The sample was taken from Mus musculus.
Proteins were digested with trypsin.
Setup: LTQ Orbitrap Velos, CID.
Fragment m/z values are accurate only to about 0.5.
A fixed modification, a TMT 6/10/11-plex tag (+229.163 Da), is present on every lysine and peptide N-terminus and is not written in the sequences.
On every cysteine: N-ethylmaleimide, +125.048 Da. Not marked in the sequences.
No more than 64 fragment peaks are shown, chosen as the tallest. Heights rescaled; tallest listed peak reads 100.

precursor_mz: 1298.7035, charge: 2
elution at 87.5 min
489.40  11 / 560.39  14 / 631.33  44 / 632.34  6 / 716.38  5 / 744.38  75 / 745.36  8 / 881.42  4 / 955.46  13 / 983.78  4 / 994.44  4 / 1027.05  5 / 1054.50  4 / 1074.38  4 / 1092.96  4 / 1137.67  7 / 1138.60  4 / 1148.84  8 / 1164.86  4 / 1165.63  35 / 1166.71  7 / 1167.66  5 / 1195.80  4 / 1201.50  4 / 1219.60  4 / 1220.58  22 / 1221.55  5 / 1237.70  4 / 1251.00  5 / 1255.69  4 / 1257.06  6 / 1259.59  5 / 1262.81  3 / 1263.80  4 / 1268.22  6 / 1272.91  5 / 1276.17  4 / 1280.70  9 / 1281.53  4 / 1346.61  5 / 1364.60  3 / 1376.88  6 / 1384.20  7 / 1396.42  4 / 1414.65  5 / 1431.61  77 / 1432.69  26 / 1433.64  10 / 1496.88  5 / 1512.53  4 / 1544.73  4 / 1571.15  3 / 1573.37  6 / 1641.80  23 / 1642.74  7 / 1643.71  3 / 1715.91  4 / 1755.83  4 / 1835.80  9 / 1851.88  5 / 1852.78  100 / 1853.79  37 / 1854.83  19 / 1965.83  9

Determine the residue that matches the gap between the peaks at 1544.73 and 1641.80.
The gap equals 97.07 and corresponds to proline (P), which has a residue mass of 97.05.

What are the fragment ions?
1852.78 (y13) | 1431.61 (y9) | 744.38 (b6) | 631.33 (b5) | 1853.79 (y13 isotope) | 1165.63 (b10) | 1432.69 (y9 isotope) | 1641.80 (y11) | 1220.58 (y7) | 560.39 (b4) | 955.46 (b8) | 489.40 (b3) | 1835.80 (y13-NH3) | 1965.83 (y14) | 745.36 (b6 isotope) | 1166.71 (b10 isotope) | 1137.67 (a10) | 1642.74 (y11 isotope) | 632.34 (b5 isotope) | 1221.55 (y7 isotope) | 1414.65 (y9-NH3) | 881.42 (y4) | 1715.91 (b15) | 1054.50 (y16 2+) | 1755.83 (y12) | 994.44 (y5) | 1544.73 (y10) | 1262.81 (b11)

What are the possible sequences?
STAAALPNPIPNPEICYNK
Reliability: 99%
Also possible: none found

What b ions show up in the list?
b3, b4, b5, b6, b8, b10, b11 and b15.

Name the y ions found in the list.
y4, y5, y7, y9, y10, y11, y12, y13, y14 and y16.